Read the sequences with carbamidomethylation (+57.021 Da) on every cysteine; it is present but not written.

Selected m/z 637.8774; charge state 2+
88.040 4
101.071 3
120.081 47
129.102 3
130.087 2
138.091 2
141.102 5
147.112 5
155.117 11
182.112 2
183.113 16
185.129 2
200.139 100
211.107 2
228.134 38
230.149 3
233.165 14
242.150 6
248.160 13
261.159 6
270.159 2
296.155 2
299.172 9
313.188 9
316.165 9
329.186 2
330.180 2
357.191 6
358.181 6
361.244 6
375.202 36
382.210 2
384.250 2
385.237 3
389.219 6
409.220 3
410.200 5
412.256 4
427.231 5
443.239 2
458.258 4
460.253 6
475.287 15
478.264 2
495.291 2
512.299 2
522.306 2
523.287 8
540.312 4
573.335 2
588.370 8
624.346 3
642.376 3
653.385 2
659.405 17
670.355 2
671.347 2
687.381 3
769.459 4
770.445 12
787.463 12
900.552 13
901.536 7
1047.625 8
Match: NLFLQALNITK [0.99]
PTMs: none; Elemental formula: C59H99N15O16; Calculated mass: 1273.7394 Da; Error: +0.6 ppm; Intensity explained: 79%; Bond coverage: 9 of 10; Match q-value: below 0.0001; Protein's organism: Streptococcus pneumoniae; Measured neutral mass: 1273.740 Da
Annotation: 101.071 = imm Q, 120.081 = imm F, 129.102 = y1-H2O+, 130.087 = y1-NH3+, 147.112 = y1+, 185.129 = int. AL, 200.139 = a2+, 211.107 = b2-NH3+, 228.134 = b2+, 230.149 = y2-H2O+, 233.165 = int. LF-CO, 242.150 = int. LQ, 248.160 = y2+, 261.159 = int. LF, 299.172 = int. ALN, 313.188 = int. LQA, 357.191 = b3-H2O+, 361.244 = y3+, 375.202 = b3+, 389.219 = int. FLQ, 412.256 = int. ALNI, 427.231 = int. QALN, 458.258 = y4-NH3+, 460.253 = int. FLQA, 475.287 = y4+, 588.370 = y5+, 642.376 = y6-NH3+, 659.405 = y6+, 670.355 = b6-NH3+, 687.381 = b6+, 769.459 = y7-H2O+, 770.445 = y7-NH3+, 787.463 = y7+, 900.552 = y8+, 1047.625 = y9+

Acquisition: Species listed for the study: Streptococcus pneumoniae TIGR4 and Streptococcus pneumoniae D39. Sample conditions: strain: D39; genotype: wild type; material: cell lysate; extract: size-exclusion fractions 4-5, >10 kDa, SDS-PAGE band. Protein digestion was performed with trypsin. Spectra were acquired on Q Exactive HF.